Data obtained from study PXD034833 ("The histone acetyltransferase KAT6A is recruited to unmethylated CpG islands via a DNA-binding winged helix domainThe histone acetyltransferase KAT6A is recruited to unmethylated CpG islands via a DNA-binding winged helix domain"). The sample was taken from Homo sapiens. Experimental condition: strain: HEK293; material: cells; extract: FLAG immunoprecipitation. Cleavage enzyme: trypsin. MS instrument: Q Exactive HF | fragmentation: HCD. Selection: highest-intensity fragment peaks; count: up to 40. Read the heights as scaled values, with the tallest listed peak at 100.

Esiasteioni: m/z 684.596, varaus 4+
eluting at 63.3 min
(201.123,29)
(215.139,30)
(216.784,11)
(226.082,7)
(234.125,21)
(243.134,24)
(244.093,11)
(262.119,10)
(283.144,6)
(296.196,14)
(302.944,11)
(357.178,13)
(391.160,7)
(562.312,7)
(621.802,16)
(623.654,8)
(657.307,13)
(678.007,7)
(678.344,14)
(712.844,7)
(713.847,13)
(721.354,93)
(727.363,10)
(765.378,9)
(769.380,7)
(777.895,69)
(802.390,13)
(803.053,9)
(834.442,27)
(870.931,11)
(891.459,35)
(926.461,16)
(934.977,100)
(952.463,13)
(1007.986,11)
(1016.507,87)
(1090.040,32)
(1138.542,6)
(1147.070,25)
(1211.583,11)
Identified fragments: y4+ = 562.312, y9++ = 621.802, y11++ = 721.354, y12++ = 777.895, y13++ = 834.442, y14++ = 891.459, y15++ = 934.977, y15+++ = 623.654, y16++ = 1016.507, y16+++ = 678.007, y17++ = 1090.040, y18++ = 1147.070, y19++ = 1211.583, b2+ = 201.123, y11-NH3++ = 712.844, y12-NH3++ = 769.380, y15-NH3++ = 926.461, y16-NH3++ = 1007.986, y18-NH3++ = 1138.542, b3-H2O+ = 296.196, TL internal = 215.139, EN-H2O internal = 226.082, NF-CO internal = 234.125, LE internal = 243.134, EN internal = 244.093, NF internal = 262.119, LEN internal = 357.178, ENF internal = 391.160, y16+++ 13C = 678.344
What it could be:
1. VTLENFYSNLIAQHEEREMRQK (prob. 0.99)
Elemental formula: C118H187N35O38S
Calculated monoisotopic mass: 2734.3497 Da
Share of listed intensity explained: 86%
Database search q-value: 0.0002
Species: Homo sapiens
Neutral mass: 2734.355 Da
Residues whose order the peaks leave open: V1-T2, A12-Q13, H14-E18, M19-K22